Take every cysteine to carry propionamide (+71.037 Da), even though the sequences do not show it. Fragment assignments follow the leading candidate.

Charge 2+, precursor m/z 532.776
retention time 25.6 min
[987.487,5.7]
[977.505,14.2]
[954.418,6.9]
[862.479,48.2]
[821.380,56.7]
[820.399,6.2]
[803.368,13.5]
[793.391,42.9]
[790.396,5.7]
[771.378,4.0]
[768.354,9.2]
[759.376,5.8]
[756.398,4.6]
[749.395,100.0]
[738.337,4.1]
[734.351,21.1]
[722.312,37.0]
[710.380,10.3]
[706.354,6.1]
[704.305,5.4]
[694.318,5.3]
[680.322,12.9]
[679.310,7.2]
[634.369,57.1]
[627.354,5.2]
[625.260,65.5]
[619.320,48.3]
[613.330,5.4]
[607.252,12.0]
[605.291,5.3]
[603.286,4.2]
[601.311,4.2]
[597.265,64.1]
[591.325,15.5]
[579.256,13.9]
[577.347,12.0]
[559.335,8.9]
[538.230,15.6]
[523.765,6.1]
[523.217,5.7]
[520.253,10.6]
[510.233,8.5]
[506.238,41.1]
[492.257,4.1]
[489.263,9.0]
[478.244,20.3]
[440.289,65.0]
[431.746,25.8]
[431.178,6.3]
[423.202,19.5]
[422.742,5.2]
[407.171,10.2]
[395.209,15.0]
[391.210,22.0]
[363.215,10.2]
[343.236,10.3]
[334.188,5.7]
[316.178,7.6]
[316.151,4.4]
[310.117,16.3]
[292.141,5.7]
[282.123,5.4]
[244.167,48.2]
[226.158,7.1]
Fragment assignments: {"244.17": "y2 +PK", "343.24": "y3 +V", "440.29": "y4 +P", "577.35": "y5 +H", "634.37": "y6 +G", "749.40": "y7 +D", "862.48": "y8 +L", "431.75": "y8++", "977.51": "y9 +D", "489.26": "y9++", "316.15": "b3 +SDL", "431.18": "b4 +D", "625.26": "b6 +GH", "722.31": "b7 +P", "821.38": "b8 +V", "226.16": "y2-H2O", "422.74": "y8-H2O++", "607.25": "b6-H2O", "704.31": "b7-H2O", "803.37": "b8-H2O", "597.27": "a6", "694.32": "a7", "793.39": "a8", "523.77": "p-H2O++", "292.14": "GHP internal", "310.12": "DGH internal", "334.19": "HPV internal", "391.21": "GHPV internal", "407.17": "DGHP internal", "423.20": "LDGH internal"}
Possible peptides:
1. SDLDGHPVPK, almost certain, 99%
PTMs: none; Formula: C46H73N13O16; Backbone bonds with an ion: 8 of 9; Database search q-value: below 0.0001; Protein: Transketolase (TKT, P29401); Protein's organism: Homo sapiens; Termini: one end was not made by the enzyme

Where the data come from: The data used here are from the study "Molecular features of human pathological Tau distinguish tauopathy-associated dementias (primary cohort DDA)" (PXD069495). The sample material stems from Homo sapiens. Sample details: material: cerebral cortex; clinical group: chronic traumatic encephalopathy; extract: sarkosyl-insoluble fraction. Enzyme: trypsin. Analysis was carried out on timsTOF Pro.